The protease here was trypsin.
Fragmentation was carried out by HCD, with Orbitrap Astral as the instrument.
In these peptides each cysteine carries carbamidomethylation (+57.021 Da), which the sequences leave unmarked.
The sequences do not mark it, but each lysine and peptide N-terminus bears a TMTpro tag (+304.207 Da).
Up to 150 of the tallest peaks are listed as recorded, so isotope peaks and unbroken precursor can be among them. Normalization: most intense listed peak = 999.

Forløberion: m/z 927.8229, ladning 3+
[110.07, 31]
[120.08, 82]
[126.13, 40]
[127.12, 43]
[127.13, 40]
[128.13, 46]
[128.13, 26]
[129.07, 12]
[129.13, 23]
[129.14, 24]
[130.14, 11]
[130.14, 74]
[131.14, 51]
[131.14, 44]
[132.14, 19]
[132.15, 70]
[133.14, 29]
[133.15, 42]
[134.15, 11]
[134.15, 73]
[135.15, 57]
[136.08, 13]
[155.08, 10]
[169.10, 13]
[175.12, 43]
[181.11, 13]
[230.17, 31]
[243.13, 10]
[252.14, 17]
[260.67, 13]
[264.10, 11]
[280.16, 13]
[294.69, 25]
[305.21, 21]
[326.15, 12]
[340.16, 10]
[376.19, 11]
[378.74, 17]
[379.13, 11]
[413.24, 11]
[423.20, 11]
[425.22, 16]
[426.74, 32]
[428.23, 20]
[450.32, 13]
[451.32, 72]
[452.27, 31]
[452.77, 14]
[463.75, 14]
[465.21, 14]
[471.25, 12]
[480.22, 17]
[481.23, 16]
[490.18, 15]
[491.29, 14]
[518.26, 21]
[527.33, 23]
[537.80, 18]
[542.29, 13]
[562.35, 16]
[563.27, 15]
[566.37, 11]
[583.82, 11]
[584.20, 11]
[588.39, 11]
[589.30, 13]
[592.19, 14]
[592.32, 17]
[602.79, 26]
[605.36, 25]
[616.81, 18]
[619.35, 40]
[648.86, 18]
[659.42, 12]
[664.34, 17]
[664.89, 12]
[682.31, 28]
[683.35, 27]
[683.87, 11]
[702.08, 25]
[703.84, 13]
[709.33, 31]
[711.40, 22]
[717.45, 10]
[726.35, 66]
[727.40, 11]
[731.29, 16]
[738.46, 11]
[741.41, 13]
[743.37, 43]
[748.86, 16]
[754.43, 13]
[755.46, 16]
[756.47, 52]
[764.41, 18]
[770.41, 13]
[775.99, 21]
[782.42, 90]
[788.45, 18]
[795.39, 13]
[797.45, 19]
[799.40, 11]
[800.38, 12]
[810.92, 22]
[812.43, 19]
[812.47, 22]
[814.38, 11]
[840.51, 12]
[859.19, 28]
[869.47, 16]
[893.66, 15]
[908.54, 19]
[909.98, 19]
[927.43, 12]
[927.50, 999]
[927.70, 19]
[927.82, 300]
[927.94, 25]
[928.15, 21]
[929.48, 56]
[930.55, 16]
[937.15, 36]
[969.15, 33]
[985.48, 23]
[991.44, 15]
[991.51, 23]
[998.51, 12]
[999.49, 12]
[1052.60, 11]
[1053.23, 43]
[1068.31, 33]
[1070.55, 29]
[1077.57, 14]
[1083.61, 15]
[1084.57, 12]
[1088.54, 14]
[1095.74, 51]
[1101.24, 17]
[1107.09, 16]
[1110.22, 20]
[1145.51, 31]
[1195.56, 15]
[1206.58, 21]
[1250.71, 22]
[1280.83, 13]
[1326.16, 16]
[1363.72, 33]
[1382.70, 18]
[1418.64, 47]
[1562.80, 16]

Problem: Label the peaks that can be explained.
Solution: 451.32 y1+; 588.39 y2+; 294.69 y2++; 659.42 y3+; 756.47 y4+; 378.74 y4++; 452.27 y5++; 1250.71 y8+; 491.29 b1+; 619.35 b2+; 782.42 b3+; 929.48 b4+; 1418.64 b9+; 738.46 y4-H2O+; 991.51 y15-H2O++; 764.41 b3-H2O+; 998.51 b5-H2O+; 999.49 b5-NH3+; 754.43 a3+; 927.82 precursor+++; 110.07 Imm-H; 120.08 Imm-F; 136.08 Imm-Y; 305.21 intact tag; 126.13 tag reporter; 127.12 tag reporter; 127.13 tag reporter; 128.13 tag reporter; 128.13 tag reporter; 129.13 tag reporter; 129.14 tag reporter; 130.14 tag reporter; 130.14 tag reporter; 131.14 tag reporter; 131.14 tag reporter; 132.14 tag reporter; 132.15 tag reporter; 133.14 tag reporter; 133.15 tag reporter; 134.15 tag reporter; 134.15 tag reporter; 135.15 tag reporter; 452.77 y5++ iso1; 928.15 precursor+++ iso1

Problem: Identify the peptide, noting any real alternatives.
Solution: WQYFSSEEGIFTVFPAHK (prob. 99%)